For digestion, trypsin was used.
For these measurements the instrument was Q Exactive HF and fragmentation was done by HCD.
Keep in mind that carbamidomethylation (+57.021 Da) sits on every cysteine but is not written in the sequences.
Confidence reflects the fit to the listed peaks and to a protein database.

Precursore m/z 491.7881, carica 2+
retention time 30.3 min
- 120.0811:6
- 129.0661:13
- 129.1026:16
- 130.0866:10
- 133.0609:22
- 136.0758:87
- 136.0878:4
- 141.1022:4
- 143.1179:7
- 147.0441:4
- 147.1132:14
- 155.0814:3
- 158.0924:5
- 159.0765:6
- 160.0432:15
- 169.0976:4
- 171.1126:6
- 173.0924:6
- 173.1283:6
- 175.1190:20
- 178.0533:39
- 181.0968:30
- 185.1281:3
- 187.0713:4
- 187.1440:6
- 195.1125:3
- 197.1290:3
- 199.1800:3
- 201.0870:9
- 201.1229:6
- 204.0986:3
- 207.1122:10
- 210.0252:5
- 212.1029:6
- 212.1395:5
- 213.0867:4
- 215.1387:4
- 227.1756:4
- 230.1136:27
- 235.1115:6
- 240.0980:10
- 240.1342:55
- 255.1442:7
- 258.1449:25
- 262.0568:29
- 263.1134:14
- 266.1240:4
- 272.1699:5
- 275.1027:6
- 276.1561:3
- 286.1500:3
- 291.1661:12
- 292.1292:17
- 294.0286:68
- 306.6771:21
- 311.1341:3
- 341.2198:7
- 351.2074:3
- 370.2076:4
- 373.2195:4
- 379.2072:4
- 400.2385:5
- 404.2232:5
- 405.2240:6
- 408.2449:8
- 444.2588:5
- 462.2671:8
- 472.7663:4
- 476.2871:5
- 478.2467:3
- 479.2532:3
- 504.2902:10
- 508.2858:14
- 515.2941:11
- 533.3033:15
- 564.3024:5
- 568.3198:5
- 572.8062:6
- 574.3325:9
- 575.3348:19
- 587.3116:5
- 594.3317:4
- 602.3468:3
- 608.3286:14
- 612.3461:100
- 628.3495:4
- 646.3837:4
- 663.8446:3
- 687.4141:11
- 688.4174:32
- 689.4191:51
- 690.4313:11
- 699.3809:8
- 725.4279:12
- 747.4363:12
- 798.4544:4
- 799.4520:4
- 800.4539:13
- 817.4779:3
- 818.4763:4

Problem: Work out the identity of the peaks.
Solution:
- 175.1190: y1 +R
- 272.1699: y2 +P
- 373.2195: y3 +T
- 444.2588: y4 +A
- 515.2941: y5 +A
- 612.3461: y6 +P
- 306.6771: y6(2+)
- 725.4279: y7 +L
- 159.0765: b2 +AS
- 258.1449: b3 +V
- 158.0924: y1-NH3
- 255.1442: y2-NH3
- 594.3317: y6-H2O
- 240.1342: b3-H2O

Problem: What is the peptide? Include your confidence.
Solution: ASVLPAATPR
Conf.: near certain, 99%

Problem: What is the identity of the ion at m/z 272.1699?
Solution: m/z 272.1699 represents y2, namely the last 2 residues (PR), charge 1+.

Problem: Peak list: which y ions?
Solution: y1, y2, y3, y4, y5, y6 and y7.

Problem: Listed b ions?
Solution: b2 and b3.

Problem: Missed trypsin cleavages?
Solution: None.